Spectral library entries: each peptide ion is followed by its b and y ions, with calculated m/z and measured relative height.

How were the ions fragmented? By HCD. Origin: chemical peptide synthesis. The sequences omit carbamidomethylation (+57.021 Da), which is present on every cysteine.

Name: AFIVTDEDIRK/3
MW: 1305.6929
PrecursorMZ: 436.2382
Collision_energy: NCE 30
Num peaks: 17
147.1128 4 y1
208.6526 2 y3^2+
219.1128 30 b2
303.2139 4 y2
330.6874 5 y5^2+
332.1969 4 b3
388.2009 9 y6^2+
416.2980 32 y3
438.7247 50 y7^2+
488.2589 38 y8^2+
531.3250 11 y4
544.8010 15 y9^2+
660.3675 24 y5
775.3945 37 y6
776.3825 9 b7
876.4421 100 y7
975.5106 20 y8

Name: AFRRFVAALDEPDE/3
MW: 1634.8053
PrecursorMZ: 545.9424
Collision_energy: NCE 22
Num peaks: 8
148.0604 21 y1
263.0874 3 y2
360.1401 21 y3
516.8087 4 b9^2+
574.3222 17 b10^2+
638.8435 100 b11^2+
687.3699 2 b12^2+
744.8834 50 b13^2+

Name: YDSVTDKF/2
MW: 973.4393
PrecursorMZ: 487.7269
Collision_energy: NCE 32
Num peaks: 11
166.0863 46 y1
279.0975 81 b2
294.1812 58 y2
348.6818 6 y6^2+
366.1296 23 b3
406.1953 31 y7^2+
409.2082 29 y3
510.2558 75 y4
609.3243 19 y5
696.3563 100 y6
811.3832 94 y7

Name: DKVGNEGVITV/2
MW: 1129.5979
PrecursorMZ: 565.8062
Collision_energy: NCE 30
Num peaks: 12
118.0863 20 y1
219.1339 100 y2
244.1292 9 b2
332.2180 6 y3
343.1976 6 b3
400.2009 3 b8^2+
507.2667 14 b10^2+
643.3046 4 b6
700.3260 13 b7
799.3945 57 b8
912.4785 46 b9
1013.5262 10 b10

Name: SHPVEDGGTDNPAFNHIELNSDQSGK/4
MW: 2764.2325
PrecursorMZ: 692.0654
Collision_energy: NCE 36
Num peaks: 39
147.1128 7 y1
204.1343 15 y2
225.0982 100 b2
291.1663 23 y3
322.1510 4 b3
333.1481 2 b6^2+
361.6588 2 b7^2+
390.1696 1 b8^2+
419.2249 18 y4
421.2194 13 b4
498.2069 5 b10^2+
534.2518 8 y5
550.2620 13 b5
552.9374 2 y15^3+
555.2283 5 b11^2+
559.2414 2 b16^3+
614.3018 10 y11^2+
621.2839 17 y6
639.2733 3 b13^2+
665.2889 10 b6
671.3233 6 y12^2+
722.3104 6 b7
735.3268 25 y7
744.8575 7 y13^2+
779.3318 20 b8
780.3761 13 y14^2+
828.9025 36 y15^2+
848.4108 21 y8
880.3795 5 b9
885.9239 3 y16^2+
943.4374 2 y17^2+
977.4534 40 y9
995.4065 12 b10
1090.5375 18 y10
1109.4495 8 b11
1227.5964 7 y11
1341.6393 4 y12
1488.7078 3 y13
1559.7449 1 y14

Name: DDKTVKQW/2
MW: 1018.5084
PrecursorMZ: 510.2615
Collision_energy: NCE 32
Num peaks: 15
205.0972 100 y1
231.0612 17 b2
333.1557 36 y2
359.1561 25 b3
395.2345 65 y6^2+
408.2165 52 b7^2+
452.7480 62 y7^2+
460.2038 46 b4
461.2507 55 y3
559.2722 55 b5
560.3191 37 y4
661.3668 73 y5
687.3672 43 b6
789.4617 20 y6
815.4258 43 b7

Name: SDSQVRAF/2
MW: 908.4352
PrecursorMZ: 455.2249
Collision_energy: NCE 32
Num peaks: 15
166.0863 15 y1
203.0663 59 b2
237.1234 6 y2
290.0983 6 b3
310.6794 2 y5^2+
337.1668 2 b6^2+
354.1954 2 y6^2+
393.2245 42 y3
418.1569 3 b4
492.2929 87 y4
620.3515 34 y5
673.3264 6 b6
707.3835 100 y6
744.3635 3 b7
822.4105 12 y7

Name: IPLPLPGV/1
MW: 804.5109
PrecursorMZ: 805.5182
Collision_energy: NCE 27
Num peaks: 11
211.1441 20 b2
272.1605 100 y3
324.2282 20 b3
385.2445 3 y4
421.2809 33 b4
482.2973 67 y5
534.3650 68 b5
595.3813 11 y6
631.4178 2 b6
688.4392 3 b7
692.4341 15 y7